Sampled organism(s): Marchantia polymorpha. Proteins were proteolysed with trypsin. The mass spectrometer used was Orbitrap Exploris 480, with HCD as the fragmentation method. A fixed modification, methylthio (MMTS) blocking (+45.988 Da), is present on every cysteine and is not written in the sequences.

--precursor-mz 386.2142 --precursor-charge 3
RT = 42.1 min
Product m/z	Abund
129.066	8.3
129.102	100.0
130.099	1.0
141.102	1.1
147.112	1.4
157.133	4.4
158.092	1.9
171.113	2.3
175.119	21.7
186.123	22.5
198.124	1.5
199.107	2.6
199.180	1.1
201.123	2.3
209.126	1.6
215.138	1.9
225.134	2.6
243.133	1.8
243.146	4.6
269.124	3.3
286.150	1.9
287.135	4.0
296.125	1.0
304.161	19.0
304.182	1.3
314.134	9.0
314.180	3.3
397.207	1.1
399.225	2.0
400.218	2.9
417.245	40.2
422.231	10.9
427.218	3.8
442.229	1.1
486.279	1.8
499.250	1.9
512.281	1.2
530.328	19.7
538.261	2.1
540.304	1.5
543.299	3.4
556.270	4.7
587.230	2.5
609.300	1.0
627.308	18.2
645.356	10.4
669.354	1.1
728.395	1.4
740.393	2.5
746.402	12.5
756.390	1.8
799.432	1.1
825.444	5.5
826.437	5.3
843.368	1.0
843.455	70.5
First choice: AGGKPTDILER
Confidence in the match: 99%
Competing matches: -
Monoisotopic mass: 1155.6248 Da | Mass error: -3.5 ppm | Explained intensity: 69% | Cleavages seen: 10 of 10 | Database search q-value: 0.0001 | Observed mass: 1155.621 Da
Labelled peaks: y1 175.119 | y2 304.161 | y3 417.245 | y3 2+ 209.126 | y4 530.328 | y5 645.356 | y6 746.402 | y7 843.455 | y7 2+ 422.231 | y8 2+ 486.279 | y10 2+ 543.299 | b2 129.066 | b4 314.180 | b6 512.281 | b7 627.308 | b8 740.393 | y2-H2O 286.150 | y2-NH3 287.135 | y3-NH3 400.218 | y6-H2O 728.395 | y7-H2O 825.444 | b7-H2O 609.300 | a3 158.092 | int(PT-CO) 171.113 | int(GK) 186.123 | int(PT) 199.107 | int(LE-CO) 215.138 | int(LE) 243.133 | int(GGK) 243.146 | int(PTD-H2O) 296.125 | int(PTD) 314.134 | int(PTDI) 427.218 | int(KPTD) 442.229 | int(PTDIL) 540.304